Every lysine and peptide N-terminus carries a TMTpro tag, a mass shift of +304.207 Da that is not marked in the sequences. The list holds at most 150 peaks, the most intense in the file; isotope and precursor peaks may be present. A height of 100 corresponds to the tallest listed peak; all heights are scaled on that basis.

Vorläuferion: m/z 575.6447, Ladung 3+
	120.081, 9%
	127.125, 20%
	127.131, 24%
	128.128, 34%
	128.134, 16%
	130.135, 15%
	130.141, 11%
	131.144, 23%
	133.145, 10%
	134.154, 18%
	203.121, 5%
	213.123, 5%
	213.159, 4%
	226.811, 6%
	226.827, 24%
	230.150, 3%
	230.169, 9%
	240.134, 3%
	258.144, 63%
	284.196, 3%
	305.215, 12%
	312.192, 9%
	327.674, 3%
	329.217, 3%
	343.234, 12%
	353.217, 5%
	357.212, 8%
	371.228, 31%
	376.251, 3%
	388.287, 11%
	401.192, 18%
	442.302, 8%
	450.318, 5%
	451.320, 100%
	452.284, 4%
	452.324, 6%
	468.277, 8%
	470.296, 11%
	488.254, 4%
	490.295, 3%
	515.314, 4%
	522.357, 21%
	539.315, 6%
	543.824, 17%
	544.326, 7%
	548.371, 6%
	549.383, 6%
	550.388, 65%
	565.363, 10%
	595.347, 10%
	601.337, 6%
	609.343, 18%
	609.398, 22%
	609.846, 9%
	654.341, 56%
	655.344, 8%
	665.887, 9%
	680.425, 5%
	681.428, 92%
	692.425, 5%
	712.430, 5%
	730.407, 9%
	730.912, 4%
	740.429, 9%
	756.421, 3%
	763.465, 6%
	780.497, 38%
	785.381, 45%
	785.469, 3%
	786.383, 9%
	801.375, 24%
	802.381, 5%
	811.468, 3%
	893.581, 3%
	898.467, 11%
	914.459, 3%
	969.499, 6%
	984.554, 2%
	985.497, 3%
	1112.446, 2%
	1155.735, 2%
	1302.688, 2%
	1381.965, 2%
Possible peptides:
#1 YADM[+15.9949]LAMSAK: near certain
Mods: oxidation on M4 | Mass error: -0.7 ppm | Cleavages seen: 8 of 9 | Measured neutral mass: 1723.912 Da | Order not fixed by the main ion series: M7-S8
Matched peaks:
* 127.13 = tag reporter
* 127.13 = tag reporter
* 128.13 = tag reporter
* 128.13 = tag reporter
* 130.14 = tag reporter
* 130.14 = tag reporter
* 131.14 = tag reporter
* 133.15 = tag reporter
* 134.15 = tag reporter
* 305.22 = cleaved tag
* 451.32 = y1
* 452.32 = y1+i
* 468.28 = b1
* 522.36 = y2
* 539.32 = b2
* 654.34 = b3
* 655.34 = b3+i
* 740.43 = y4
* 801.38 = b4
* 802.38 = b4+i
* 811.47 = y5
* 914.46 = b5
* 985.50 = b6

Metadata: The peptides come from proteins digested with trypsin. The mass spectrometer was Orbitrap Fusion Lumos.